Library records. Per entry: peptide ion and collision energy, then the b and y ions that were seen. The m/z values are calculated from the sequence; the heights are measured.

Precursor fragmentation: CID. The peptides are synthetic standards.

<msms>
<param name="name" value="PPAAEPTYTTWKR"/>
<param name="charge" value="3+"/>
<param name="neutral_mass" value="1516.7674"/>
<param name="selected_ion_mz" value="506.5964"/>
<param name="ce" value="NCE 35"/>
<moz>1052.552 928.441 854.452 827.393 710.865 691.389 672.335 664.330 662.338 626.820 591.301 590.341 526.780 489.293 478.253 466.230 427.730 346.198 337.187 303.214 295.674 266.150 245.150 195.113 175.119</moz>
<rel_int>0.04 0.02 0.08 0.09 1.00 0.25 0.02 0.18 0.27 0.14 0.09 0.25 0.22 0.22 0.07 0.16 0.13 0.09 0.04 0.05 0.05 0.01 0.01 0.01 0.05</rel_int>
<ann>"y8" "b9" "y6" "b8" "y12^2" "y5" "b12^2" "b7" "y11^2" "y10^2" "y9^2" "y4" "y8^2" "y3" "y7^2" "b5" "y6^2" "y5^2" "b4" "y2" "y4^2" "b3" "y3^2" "b2" "y1"</ann>
</msms>

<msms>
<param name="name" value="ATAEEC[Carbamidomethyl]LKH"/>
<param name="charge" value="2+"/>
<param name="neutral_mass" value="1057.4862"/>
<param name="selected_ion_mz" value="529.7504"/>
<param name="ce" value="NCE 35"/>
<moz>903.424 886.409 815.372 775.329 686.329 662.245 557.286 502.214 494.232 452.216 443.708 408.189 397.256 373.172 343.668 284.172 244.129 173.092 156.077</moz>
<rel_int>0.29 0.37 0.23 0.24 0.36 0.05 0.20 0.08 0.44 0.01 1.00 0.08 0.05 0.07 0.05 0.08 0.01 0.08 0.28</rel_int>
<ann>"b8" "y7" "y6" "b7" "y5" "b6" "y4" "b5" "y8^2" "b8^2" "y7^2" "y6^2" "y3" "b4" "y5^2" "y2" "b3" "b2" "y1"</ann>
</msms>

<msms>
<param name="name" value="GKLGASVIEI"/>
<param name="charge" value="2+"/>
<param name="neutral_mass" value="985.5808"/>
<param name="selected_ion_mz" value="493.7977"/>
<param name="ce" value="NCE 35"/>
<moz>855.493 801.472 726.451 688.388 631.366 613.367 560.329 514.298 473.297 465.287 428.250 427.266 374.229 363.729 356.229 299.208 261.145 186.124</moz>
<rel_int>0.90 0.26 1.00 0.07 0.05 0.32 0.14 0.08 0.09 0.12 0.82 0.67 0.22 0.03 0.07 0.08 0.33 0.15</rel_int>
<ann>"b9" "y8" "b8" "y7" "y6" "b7" "y5" "b6" "y4" "y9^2" "b9^2" "b5" "y3" "b8^2" "b4" "b3" "y2" "b2"</ann>
</msms>

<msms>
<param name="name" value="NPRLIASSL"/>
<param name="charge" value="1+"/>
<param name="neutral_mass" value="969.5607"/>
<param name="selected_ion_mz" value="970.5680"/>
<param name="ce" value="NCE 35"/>
<moz>856.525 839.473 759.472 752.441 665.409 603.371 594.372 490.287 481.288 368.204 306.166</moz>
<rel_int>0.31 0.44 1.00 0.09 0.08 0.06 0.08 0.05 0.04 0.13 0.02</rel_int>
<ann>"y8" "b8" "y7" "b7" "b6" "y6" "b5" "y5" "b4" "b3" "y3"</ann>
</msms>

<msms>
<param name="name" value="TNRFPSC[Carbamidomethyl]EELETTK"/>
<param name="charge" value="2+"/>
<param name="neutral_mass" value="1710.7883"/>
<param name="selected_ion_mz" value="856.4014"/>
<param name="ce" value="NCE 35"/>
<moz>1565.690 1496.705 1464.642 1363.595 1340.604 1234.552 1193.535 1121.468 1096.483 1009.451 992.425 863.383 849.420 805.878 783.349 748.856 732.825 720.377 703.352 682.301 670.806 617.780 616.320 597.271 591.335 561.238 548.745 519.267 496.716 478.251 372.199 349.208 248.160</moz>
<rel_int>0.25 0.01 0.36 1.00 0.26 0.52 0.51 0.86 0.06 0.07 0.37 0.06 0.07 0.07 0.09 0.12 0.10 0.23 0.13 0.14 0.06 0.10 0.05 0.04 0.35 0.10 0.04 0.21 0.01 0.16 0.27 0.31 0.03</rel_int>
<ann>"b13" "y12" "b12" "b11" "y11" "b10" "y10" "b9" "y9" "y8" "b8" "b7" "y7" "y13^2" "b13^2" "y12^2" "b12^2" "y6" "b6" "b11^2" "y11^2" "b10^2" "b5" "y10^2" "y5" "b9^2" "y9^2" "b4" "b8^2" "y4" "b3" "y3" "y2"</ann>
</msms>

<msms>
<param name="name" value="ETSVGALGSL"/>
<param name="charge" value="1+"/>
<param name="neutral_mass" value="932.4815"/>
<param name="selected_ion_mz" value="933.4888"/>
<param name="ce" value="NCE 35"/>
<moz>802.394 715.362 703.398 658.341 616.366 545.257 517.298 474.219 460.277 389.239 276.155</moz>
<rel_int>1.00 0.41 0.78 0.72 0.69 0.24 0.69 0.07 0.12 0.09 0.02</rel_int>
<ann>"b9" "b8" "y8" "b7" "y7" "b6" "y6" "b5" "y5" "y4" "y3"</ann>
</msms>

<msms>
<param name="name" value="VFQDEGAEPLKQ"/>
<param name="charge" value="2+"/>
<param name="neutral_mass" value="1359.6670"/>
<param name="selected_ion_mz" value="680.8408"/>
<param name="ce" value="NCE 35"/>
<moz>1214.605 1114.537 1086.510 986.479 973.426 876.373 871.452 747.331 742.409 631.307 619.272 614.351 607.806 557.772 493.743 490.230 485.308 436.230 388.255 375.203 371.708 343.198 275.171 247.144</moz>
<rel_int>0.49 0.17 0.47 0.24 0.04 0.76 0.09 0.15 0.20 0.14 0.10 0.22 0.19 0.30 0.03 0.06 1.00 0.02 0.02 0.05 0.01 0.01 0.16 0.04</rel_int>
<ann>"b11" "y10" "b10" "y9" "b9" "b8" "y8" "b7" "y7" "y11^2" "b5" "y5" "b11^2" "y10^2" "y9^2" "b4" "y4" "y8^2" "y3" "b3" "y7^2" "y6^2" "y2" "b2"</ann>
</msms>

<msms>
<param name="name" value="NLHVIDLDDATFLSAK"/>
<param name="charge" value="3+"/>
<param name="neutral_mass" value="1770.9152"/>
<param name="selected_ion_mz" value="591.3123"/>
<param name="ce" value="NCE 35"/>
<moz>1106.548 1035.510 967.473 920.484 852.446 813.412 805.457 777.894 772.901 737.419 734.378 692.373 677.836 666.382 654.838 604.301 577.346 565.334 553.777 540.782 518.259 484.240 464.262 460.745 426.727 418.266 403.232 369.213 365.193 346.690 333.695 305.182 228.134 218.150</moz>
<rel_int>0.03 0.11 0.11 0.21 0.27 0.08 0.27 0.34 0.08 0.32 0.77 0.27 0.29 1.00 0.03 0.23 0.26 0.79 0.69 0.10 0.53 0.13 0.08 0.55 0.08 0.69 0.13 0.03 0.03 0.03 0.05 0.39 0.03 0.06</rel_int>
<ann>"b10" "b9" "y9" "b8" "y8" "b15^2" "b7" "b14^2" "y14^2" "y7" "b13^2" "b6" "b12^2" "y6" "y12^2" "b11^2" "b5" "y5" "b10^2" "y10^2" "b9^2" "y9^2" "b4" "b8^2" "y8^2" "y4" "b7^2" "y7^2" "b3" "b6^2" "y6^2" "y3" "b2" "y2"</ann>
</msms>

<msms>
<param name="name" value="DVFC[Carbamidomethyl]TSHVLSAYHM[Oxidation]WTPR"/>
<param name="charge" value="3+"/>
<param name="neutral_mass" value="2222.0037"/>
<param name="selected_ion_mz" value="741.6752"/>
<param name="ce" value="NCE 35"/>
<moz>1380.625 1277.609 1217.562 1164.526 1146.525 1077.493 1059.493 1024.953 1006.456 1004.961 976.427 946.409 931.427 925.903 851.412 847.340 843.393 832.863 800.888 759.346 757.372 710.281 706.334 688.843 639.308 582.766 573.766 559.299 539.250 503.732 422.200 373.219 362.171 272.172 215.103</moz>
<rel_int>0.11 0.05 0.05 0.08 0.03 0.05 0.08 0.05 0.53 1.00 0.05 0.11 0.82 0.08 0.63 0.05 0.26 0.16 0.39 0.11 0.16 0.05 0.29 0.11 0.13 0.13 0.03 0.21 0.08 0.08 0.11 0.08 0.08 0.08 0.03</rel_int>
<ann>"b12" "y10" "b11" "y9" "b10" "y8" "b9" "b17^2" "y7" "y16^2" "b16^2" "b8" "y15^2" "b15^2" "y14^2" "b7" "y6" "b14^2" "y13^2" "b13^2" "y12^2" "b6" "y5" "y11^2" "y10^2" "y9^2" "b10^2" "y4" "y8^2" "y7^2" "y6^2" "y3" "b3" "y2" "b2"</ann>
</msms>

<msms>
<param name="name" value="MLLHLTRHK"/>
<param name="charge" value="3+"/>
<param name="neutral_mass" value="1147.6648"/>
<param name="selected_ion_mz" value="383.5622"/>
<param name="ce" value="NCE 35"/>
<moz>654.405 541.320 509.319 501.787 495.275 452.777 396.235 358.216 355.207 327.706 245.132 147.113</moz>
<rel_int>0.02 0.02 1.00 0.18 0.02 0.81 0.12 0.03 0.01 0.03 0.25 0.03</rel_int>
<ann>"y5" "y4" "y8^2" "b8^2" "b4" "y7^2" "y6^2" "b3" "b6^2" "y5^2" "b2" "y1"</ann>
</msms>

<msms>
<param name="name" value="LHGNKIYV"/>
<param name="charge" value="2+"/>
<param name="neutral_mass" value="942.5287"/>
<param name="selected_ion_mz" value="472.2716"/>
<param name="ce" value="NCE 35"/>
<moz>826.457 693.393 663.394 636.372 550.310 422.215 415.730 413.732 394.234 332.200 318.689 308.172 281.150 251.150</moz>
<rel_int>0.06 0.59 0.22 0.03 0.06 0.15 0.63 1.00 0.05 0.03 0.01 0.04 0.24 0.41</rel_int>
<ann>"b7" "y6" "b6" "y5" "b5" "b4" "y7^2" "b7^2" "y3" "b6^2" "y5^2" "b3" "y2" "b2"</ann>
</msms>

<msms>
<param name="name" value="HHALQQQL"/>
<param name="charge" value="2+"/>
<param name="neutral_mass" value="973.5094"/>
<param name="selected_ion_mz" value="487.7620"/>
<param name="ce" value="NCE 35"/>
<moz>843.422 715.363 700.399 629.362 587.305 516.278 459.246 422.215 388.219 358.185 346.162 294.156 275.125 260.160</moz>
<rel_int>0.02 0.17 0.02 0.01 0.21 0.04 0.19 1.00 0.05 0.14 0.02 0.02 0.05 0.05</rel_int>
<ann>"b7" "b6" "y6" "y5" "b5" "y4" "b4" "b7^2" "y3" "b6^2" "b3" "b5^2" "b2" "y2"</ann>
</msms>

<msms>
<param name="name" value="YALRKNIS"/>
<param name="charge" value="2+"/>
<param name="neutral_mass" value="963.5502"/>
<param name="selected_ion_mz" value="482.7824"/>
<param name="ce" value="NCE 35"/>
<moz>859.515 801.494 746.431 730.457 632.388 617.373 504.293 461.272 430.261 401.251 373.719 365.732 348.192 316.698 235.108 219.134</moz>
<rel_int>0.01 0.02 0.12 0.12 0.13 0.05 0.05 0.03 1.00 0.14 0.37 0.17 0.02 0.02 0.19 0.03</rel_int>
<ann>"b7" "y7" "b6" "y6" "b5" "y5" "b4" "y4" "b7^2" "y7^2" "b6^2" "y6^2" "b3" "b5^2" "b2" "y2"</ann>
</msms>

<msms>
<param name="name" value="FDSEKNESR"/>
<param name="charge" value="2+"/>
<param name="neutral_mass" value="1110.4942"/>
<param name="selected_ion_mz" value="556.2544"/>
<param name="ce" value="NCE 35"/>
<moz>964.433 937.390 850.358 849.406 762.374 721.315 633.331 607.272 505.237 482.720 479.177 425.207 391.194 381.691 350.135 317.169 263.103 262.151 175.119</moz>
<rel_int>0.02 0.05 0.30 0.14 0.07 0.02 0.24 0.02 0.34 0.30 0.07 1.00 0.06 0.02 0.04 0.08 0.11 0.46 0.05</rel_int>
<ann>"y8" "b8" "b7" "y7" "y6" "b6" "y5" "b5" "y4" "y8^2" "b4" "y7^2" "y3" "y6^2" "b3" "y5^2" "b2" "y2" "y1"</ann>
</msms>